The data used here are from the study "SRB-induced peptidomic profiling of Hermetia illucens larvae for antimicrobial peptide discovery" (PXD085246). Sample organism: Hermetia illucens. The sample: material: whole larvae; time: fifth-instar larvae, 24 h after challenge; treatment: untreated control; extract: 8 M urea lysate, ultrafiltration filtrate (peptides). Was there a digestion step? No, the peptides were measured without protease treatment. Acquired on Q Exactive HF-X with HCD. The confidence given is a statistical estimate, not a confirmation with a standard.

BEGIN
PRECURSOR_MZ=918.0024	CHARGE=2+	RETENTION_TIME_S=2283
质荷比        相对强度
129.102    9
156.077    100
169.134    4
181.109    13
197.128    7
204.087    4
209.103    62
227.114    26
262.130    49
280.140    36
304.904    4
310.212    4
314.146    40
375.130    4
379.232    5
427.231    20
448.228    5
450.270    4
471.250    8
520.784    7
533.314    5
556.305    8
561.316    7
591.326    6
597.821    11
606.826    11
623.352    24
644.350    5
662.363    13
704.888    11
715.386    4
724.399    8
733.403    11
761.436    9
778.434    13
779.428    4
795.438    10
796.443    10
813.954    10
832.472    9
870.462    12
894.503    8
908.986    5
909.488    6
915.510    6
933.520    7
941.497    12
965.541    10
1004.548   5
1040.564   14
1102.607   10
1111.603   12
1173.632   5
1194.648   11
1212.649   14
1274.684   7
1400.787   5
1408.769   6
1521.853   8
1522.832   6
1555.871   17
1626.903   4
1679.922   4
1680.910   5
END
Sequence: HAAPALTAHAVATPVISAH
Certainty: very strong, 99%
Other candidates: none found
Modifications: none | Error: +2.9 ppm | Intensity explained: 90% | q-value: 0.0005 | Protein: Uncharacterized protein (HERILL_LOCUS4014, A0A7R8UHA7) | Location: 92-110
Peak identities: y1 (156.077), internal-PV-CO (169.134), a2 (181.109), internal-PV (197.128), b2 (209.103), y2 (227.114), b3-H2O (262.130), b3 (280.140), internal-PVI (310.212), y3 (314.146), y4 (427.231), b5 (448.228), b10^2 (471.250), b11^2 (520.784), b12^2 (556.305), b6 (561.316), internal-PALTAH (591.326), b13-H2O^2 (597.821), b13^2 (606.826), y6 (623.352), b7-H2O (644.350), b7 (662.363), b15^2 (704.888), b8-H2O (715.386), y7 (724.399), b8 (733.403), b16^2 (761.436), y16^2 (778.434), y8 (795.438), y8 M+1 (796.443), y17^2 (813.954), b9 (870.462), y9 (894.503), prec-H2O^2 (908.986), prec-NH3^2 (909.488), b10 (941.497), y10 (965.541), b11 (1040.564), y11 (1102.607), b12 (1111.603), y12 (1173.632), b13-H2O (1194.648), b13 (1212.649), y13 (1274.684), b15 (1408.769), b16 (1521.853), y16 (1555.871), y17 (1626.903), b18 (1679.922)